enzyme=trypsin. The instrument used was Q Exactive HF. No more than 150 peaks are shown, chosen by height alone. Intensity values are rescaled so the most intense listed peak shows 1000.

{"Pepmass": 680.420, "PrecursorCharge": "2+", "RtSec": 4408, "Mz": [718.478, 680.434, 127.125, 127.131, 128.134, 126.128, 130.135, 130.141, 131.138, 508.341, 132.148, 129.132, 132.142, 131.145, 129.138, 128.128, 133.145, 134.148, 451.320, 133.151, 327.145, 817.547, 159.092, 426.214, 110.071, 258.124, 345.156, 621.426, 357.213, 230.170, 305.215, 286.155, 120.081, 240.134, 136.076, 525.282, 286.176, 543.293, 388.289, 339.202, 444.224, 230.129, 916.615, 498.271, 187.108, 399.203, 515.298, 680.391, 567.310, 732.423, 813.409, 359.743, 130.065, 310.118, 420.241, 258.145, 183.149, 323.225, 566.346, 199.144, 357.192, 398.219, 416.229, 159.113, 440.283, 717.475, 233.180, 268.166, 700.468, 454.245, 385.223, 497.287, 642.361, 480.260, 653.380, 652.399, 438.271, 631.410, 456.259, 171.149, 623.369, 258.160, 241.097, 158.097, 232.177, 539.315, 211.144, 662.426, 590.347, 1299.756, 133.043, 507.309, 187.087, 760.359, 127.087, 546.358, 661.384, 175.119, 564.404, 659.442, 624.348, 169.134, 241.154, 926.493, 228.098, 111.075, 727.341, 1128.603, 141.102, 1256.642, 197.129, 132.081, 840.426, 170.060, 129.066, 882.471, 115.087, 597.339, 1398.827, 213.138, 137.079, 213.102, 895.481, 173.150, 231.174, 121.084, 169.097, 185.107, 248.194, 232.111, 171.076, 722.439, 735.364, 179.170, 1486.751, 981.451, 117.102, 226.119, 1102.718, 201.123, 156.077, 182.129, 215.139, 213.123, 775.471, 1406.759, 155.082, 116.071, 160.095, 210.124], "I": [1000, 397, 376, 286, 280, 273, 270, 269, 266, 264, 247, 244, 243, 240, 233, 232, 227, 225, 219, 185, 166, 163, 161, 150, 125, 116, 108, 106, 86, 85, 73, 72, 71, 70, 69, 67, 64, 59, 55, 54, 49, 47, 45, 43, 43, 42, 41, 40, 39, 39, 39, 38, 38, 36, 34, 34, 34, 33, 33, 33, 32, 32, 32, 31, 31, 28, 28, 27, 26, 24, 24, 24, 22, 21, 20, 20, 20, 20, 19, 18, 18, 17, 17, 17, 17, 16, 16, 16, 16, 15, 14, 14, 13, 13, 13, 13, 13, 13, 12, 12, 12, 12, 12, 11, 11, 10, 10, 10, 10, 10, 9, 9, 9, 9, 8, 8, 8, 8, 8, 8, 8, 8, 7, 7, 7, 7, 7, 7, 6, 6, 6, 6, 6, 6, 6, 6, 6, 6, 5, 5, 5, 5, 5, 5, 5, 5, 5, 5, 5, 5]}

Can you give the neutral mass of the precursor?
Subtract 1.00728 from the m/z and multiply the result by 2: 1358.825 Da.

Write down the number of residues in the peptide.
A total of 10 residues.

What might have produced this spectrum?
WASVVVPLGK[TMTpro] (very strong, 99%)

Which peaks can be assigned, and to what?
126.13 → reporter ion
127.13 → reporter ion
127.13 → reporter ion
128.13 → reporter ion
128.13 → reporter ion
129.13 → reporter ion
129.14 → reporter ion
130.14 → reporter ion
130.14 → reporter ion
131.14 → reporter ion
131.15 → reporter ion
132.14 → reporter ion
132.15 → reporter ion
133.15 → reporter ion
133.15 → reporter ion
134.15 → reporter ion
159.09 → Imm-W
159.11 → int(SV-CO)
160.10 → Imm-W isotope
169.10 → int(SV-H2O)
169.13 → int(VP-CO)
171.15 → int(VV-CO)
183.15 → int(PL-CO)
187.11 → int(SV)
197.13 → int(VP)
199.14 → int(VV)
211.14 → int(PL)
230.13 → a2
240.13 → int(ASV-H2O)
258.12 → b2
258.15 → int(ASV)
268.17 → int(PLG)
286.18 → int(SVV)
305.22 → cleaved tag
327.15 → b3-H2O
345.16 → b3
357.21 → int(ASVV)
416.23 → a4
426.21 → b4-H2O
444.22 → b4
451.32 → y1
508.34 → y2
515.30 → a5
525.28 → b5-H2O
543.29 → b5
621.43 → y3
624.35 → b6-H2O
642.36 → b6
700.47 → y4-H2O
718.48 → y4
817.55 → y5
916.62 → y6
1102.72 → y8

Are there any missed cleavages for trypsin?
None.

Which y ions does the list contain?
y1, y2, y3, y4, y5, y6 and y8.

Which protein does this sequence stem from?
Class I histocompatibility antigen, Non-RT1.A alpha-1 chain (RT1-Aw2, P15978), residues 268 to 277; the same sequence is also encoded elsewhere (other genes: 75).

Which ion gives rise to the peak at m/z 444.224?
Peak m/z 444.224 -> b4: the first 4 residues (WASV), charge 1+.